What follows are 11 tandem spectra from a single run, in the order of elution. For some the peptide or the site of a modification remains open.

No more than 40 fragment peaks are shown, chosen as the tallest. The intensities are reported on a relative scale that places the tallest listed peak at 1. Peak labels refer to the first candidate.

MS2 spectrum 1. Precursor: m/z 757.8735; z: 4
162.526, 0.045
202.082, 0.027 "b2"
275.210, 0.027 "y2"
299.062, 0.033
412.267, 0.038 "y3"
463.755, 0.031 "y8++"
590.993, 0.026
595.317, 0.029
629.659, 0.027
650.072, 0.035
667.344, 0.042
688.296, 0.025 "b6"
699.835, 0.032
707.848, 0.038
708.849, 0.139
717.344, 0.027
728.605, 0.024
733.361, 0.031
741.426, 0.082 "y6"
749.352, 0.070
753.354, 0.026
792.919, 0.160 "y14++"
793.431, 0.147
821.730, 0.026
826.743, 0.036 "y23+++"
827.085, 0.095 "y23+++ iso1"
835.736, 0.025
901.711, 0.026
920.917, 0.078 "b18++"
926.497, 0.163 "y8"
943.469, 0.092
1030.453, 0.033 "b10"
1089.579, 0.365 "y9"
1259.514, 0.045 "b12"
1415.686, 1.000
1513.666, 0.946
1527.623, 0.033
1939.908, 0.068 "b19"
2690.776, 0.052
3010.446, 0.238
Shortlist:
- NSSYVHGGLDNN[+0.9840]GKPVEAVYGQSEIHKK 0.80
- NSSYVHGGLDN[+0.9840]NGKPVEAVYGQSEIHKK 0.10

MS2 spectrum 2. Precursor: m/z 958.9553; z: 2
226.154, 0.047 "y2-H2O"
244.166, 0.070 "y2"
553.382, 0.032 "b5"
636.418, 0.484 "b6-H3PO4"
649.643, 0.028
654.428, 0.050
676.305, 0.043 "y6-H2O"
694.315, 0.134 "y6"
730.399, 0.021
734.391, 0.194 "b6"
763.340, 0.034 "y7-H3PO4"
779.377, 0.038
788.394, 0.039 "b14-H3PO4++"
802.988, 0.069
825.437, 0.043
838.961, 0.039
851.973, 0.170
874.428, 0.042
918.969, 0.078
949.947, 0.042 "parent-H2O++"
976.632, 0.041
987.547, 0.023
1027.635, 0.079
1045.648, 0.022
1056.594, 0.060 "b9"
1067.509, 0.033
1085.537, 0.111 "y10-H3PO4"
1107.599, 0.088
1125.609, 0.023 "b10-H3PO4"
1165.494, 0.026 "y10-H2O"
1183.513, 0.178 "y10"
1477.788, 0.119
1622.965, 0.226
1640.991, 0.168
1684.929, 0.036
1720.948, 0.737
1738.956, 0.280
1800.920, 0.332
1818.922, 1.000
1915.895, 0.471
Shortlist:
- VAIIRT[+79.9663]PPKS[+79.9663]PATT[+79.9663]PK 0.50
- VAIIRT[+79.9663]PPKSPAT[+79.9663]T[+79.9663]PK 0.25
- VAIIRT[+79.9663]PPKS[+79.9663]PAT[+79.9663]TPK 0.10

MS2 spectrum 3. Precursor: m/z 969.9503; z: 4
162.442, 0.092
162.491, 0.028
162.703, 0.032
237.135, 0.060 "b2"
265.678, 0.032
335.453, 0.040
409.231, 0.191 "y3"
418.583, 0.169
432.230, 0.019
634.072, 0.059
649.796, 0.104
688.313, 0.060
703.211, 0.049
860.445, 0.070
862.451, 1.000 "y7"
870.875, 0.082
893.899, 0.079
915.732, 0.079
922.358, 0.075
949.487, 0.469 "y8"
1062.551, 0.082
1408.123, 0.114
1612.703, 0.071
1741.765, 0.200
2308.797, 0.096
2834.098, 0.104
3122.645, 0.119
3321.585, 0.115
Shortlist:
- VHC[+57.0215]KS[+79.9663]PPPPSANTGSSYHPSSTTIGDALSPNLEPHR via the M+1 peak 0.20
- VHC[+57.0215]KSPPPPSANTGSSYHPS[+79.9663]STTIGDALSPNLEPHR via the M+1 peak 0.05
- VHC[+57.0215]KSPPPPSANTGSSYHPSS[+79.9663]TTIGDALSPNLEPHR via the M+1 peak 0.05

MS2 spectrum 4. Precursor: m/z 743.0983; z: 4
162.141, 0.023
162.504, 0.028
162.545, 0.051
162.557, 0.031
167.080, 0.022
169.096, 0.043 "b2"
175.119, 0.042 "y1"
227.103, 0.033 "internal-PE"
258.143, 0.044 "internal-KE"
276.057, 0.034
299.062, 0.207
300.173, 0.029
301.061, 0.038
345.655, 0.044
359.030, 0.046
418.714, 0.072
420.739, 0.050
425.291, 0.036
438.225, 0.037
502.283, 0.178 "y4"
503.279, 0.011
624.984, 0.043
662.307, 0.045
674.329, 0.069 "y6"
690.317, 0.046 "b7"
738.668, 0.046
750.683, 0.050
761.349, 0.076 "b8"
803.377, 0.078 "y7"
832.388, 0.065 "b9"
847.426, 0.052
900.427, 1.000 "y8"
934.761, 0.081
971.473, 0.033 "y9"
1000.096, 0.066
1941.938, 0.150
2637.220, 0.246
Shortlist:
- APYSGDVAAVT[+79.9663]N[+0.9840]SIRKESAAPEGDVPMR 0.75
- APYSGDVAAVTNSIRKES[+79.9663]AAPEGDVPMR via the M+1 peak 0.05

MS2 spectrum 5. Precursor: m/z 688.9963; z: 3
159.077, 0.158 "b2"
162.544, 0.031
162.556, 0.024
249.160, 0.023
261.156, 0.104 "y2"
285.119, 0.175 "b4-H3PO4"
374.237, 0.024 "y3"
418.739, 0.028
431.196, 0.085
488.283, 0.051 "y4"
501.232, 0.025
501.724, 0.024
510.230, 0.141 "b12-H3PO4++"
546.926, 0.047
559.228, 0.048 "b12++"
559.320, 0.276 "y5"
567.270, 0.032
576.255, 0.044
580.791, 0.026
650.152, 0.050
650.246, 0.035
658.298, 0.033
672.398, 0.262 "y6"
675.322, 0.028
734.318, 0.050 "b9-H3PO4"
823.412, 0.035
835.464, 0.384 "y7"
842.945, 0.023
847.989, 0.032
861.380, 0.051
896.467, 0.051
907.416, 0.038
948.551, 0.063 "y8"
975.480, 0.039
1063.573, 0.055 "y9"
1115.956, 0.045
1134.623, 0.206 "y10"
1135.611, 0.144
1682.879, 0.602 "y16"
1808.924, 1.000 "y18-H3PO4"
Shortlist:
- SAGS[+79.9663]PTGGHVADIYLANLNK 0.95
PTMs: phosphorylation on S4; Share of listed intensity explained: 78%; Cleavages seen: 11 of 19; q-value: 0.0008; Cleavage: one end was not made by the enzyme

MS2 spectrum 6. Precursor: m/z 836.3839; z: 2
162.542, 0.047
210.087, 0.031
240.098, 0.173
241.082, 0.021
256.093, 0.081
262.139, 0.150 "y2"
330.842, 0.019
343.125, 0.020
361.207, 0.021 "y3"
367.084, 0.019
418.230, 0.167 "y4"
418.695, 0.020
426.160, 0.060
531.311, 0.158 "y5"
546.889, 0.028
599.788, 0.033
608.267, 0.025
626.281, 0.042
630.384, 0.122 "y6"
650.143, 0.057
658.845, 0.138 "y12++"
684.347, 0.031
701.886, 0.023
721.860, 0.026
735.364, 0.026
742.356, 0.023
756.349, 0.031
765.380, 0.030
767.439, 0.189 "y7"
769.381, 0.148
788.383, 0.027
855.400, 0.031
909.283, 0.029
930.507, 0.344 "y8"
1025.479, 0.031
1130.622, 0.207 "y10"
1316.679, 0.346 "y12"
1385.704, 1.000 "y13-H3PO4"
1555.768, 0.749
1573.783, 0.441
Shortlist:
- STS[+79.9663]GESLYHVLGVDK 0.65
- S[+79.9663]TSGESLYHVLGVDK 0.30

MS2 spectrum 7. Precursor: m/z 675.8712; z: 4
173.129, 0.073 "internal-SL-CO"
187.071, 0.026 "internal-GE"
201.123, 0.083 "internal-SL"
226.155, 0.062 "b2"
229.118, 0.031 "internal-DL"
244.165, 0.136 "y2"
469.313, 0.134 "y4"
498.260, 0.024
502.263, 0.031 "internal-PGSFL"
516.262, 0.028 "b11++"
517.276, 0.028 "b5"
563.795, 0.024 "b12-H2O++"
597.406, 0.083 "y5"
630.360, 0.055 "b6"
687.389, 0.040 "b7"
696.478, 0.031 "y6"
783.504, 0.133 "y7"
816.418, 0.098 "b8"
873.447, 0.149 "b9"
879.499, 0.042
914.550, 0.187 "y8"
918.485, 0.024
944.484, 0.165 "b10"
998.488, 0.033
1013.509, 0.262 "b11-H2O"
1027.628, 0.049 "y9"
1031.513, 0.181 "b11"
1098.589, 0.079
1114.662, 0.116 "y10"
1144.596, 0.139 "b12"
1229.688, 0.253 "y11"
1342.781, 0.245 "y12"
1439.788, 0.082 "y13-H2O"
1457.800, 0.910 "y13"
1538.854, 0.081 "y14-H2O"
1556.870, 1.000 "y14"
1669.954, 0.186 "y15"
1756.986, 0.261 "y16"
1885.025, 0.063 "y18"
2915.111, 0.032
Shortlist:
- KPGSFLGEGASLVDLDSLMSVKPKPK 0.75

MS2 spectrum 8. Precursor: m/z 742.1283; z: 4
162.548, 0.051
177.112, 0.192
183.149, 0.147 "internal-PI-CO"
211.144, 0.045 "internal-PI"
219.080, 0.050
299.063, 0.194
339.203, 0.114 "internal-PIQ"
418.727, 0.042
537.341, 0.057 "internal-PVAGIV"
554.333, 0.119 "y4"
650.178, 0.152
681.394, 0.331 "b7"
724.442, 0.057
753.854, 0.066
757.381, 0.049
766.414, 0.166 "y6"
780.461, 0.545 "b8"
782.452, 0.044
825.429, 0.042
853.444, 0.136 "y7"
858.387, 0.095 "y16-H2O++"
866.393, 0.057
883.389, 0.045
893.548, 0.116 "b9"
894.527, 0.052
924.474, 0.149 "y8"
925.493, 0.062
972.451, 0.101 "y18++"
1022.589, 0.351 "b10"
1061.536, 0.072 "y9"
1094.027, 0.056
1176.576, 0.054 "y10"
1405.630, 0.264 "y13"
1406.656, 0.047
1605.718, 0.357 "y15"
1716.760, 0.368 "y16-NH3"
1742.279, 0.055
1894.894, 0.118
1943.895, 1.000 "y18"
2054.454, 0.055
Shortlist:
- DKPVAGIVIEPIQAEGGDN[+0.9840]HASPDFFIK 0.85
PTMs: deamidation on N19; Share of listed intensity explained: 76%; Cleavages seen: 12 of 27; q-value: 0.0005

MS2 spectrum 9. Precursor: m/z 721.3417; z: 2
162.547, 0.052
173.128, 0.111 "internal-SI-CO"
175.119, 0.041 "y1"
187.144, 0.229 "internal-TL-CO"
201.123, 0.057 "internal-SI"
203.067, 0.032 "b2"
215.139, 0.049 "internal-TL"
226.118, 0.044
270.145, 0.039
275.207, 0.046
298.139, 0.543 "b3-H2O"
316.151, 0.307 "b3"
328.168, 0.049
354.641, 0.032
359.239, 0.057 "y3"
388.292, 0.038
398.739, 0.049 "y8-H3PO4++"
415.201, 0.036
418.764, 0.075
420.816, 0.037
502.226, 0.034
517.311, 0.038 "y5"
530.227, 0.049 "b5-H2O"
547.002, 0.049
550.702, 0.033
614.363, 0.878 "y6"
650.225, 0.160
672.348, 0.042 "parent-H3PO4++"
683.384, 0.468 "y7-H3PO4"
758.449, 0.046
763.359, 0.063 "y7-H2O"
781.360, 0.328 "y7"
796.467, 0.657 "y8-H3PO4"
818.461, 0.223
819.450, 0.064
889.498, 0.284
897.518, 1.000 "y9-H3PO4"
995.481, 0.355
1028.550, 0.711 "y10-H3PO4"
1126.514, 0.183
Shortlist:
- DSIMTLS[+79.9663]PSAALR 0.99
PTMs: phosphorylation on S7; Share of listed intensity explained: 75%; Cleavages seen: 7 of 12; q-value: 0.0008; Cleavage: one end was not made by the enzyme

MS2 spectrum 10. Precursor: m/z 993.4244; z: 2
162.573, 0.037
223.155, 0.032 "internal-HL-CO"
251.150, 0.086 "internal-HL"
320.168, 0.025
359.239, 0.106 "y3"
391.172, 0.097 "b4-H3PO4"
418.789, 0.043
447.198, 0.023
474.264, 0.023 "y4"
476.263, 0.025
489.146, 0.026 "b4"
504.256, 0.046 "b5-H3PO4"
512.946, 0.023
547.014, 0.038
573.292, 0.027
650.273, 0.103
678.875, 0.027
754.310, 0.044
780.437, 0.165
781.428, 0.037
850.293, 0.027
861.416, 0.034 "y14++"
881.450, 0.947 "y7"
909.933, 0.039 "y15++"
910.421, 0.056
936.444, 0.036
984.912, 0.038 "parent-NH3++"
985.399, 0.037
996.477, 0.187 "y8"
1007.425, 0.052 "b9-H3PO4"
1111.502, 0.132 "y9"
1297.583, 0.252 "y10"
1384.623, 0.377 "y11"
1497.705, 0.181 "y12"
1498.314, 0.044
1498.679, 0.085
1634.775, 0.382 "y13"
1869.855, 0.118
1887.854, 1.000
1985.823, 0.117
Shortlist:
- S[+79.9663]PSHLSWDDPFYDIAR 0.98
PTMs: phosphorylation on S1; Share of listed intensity explained: 59%; Cleavages seen: 11 of 15; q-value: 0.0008; Cleavage: one end was not made by the enzyme

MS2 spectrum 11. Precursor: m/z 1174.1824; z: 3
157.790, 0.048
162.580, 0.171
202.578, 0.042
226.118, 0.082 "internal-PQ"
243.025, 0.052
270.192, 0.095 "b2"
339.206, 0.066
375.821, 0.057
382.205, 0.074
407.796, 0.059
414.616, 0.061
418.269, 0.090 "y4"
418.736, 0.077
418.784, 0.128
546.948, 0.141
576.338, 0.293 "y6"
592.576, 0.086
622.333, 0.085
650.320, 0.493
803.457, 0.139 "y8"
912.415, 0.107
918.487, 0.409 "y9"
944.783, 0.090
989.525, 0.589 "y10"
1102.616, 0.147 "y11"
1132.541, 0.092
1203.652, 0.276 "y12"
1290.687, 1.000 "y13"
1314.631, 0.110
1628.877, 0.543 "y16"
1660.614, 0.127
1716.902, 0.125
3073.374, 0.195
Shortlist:
- RLS[+79.9663]NVS[+79.9663]SSGSINM[+15.9949]TDS[+79.9663]PQLSTLADQVSASLAK 0.15
- RLS[+79.9663]NVSS[+79.9663]SGSINM[+15.9949]TDS[+79.9663]PQLSTLADQVSASLAK 0.15
- RLSNVS[+79.9663]S[+79.9663]SGSINM[+15.9949]TDS[+79.9663]PQLSTLADQVSASLAK 0.15

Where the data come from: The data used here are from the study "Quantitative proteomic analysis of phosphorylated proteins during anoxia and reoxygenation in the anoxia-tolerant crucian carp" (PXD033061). Origin (species): Carassius carassius. Experimental condition: material: brain; extract: phosphopeptides (TiO2 enrichment). The peptides result from digestion with trypsin. Note that the instrument was Q Exactive.